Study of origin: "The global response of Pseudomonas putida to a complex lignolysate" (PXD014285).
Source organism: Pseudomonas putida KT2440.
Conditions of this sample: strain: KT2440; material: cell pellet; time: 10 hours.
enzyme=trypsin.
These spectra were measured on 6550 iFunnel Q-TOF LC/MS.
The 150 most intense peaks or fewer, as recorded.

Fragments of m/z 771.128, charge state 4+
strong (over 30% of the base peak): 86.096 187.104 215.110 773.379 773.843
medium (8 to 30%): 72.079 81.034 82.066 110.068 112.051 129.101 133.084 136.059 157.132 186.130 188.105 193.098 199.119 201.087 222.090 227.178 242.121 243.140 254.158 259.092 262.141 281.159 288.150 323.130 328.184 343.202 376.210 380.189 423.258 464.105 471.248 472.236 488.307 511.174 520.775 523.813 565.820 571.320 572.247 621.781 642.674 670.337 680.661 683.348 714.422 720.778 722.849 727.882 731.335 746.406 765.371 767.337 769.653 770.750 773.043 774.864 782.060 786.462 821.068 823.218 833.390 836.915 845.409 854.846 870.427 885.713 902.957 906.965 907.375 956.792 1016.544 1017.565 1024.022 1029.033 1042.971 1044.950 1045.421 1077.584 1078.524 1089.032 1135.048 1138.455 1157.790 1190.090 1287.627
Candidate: DVLEDILESEEEHIDWLETQLGLIDK
Confidence in the match: 60%
Interpreted peaks:
  86.096 Imm-L/I
  187.104 a2
  262.141 y2
  129.101 y1-H2O
  786.462 y7
  328.184 b3
  1016.544 y9
  488.307 y4
  72.079 Imm-V
  1190.090 y20-H2O++
  572.247 b5
  110.068 Imm-H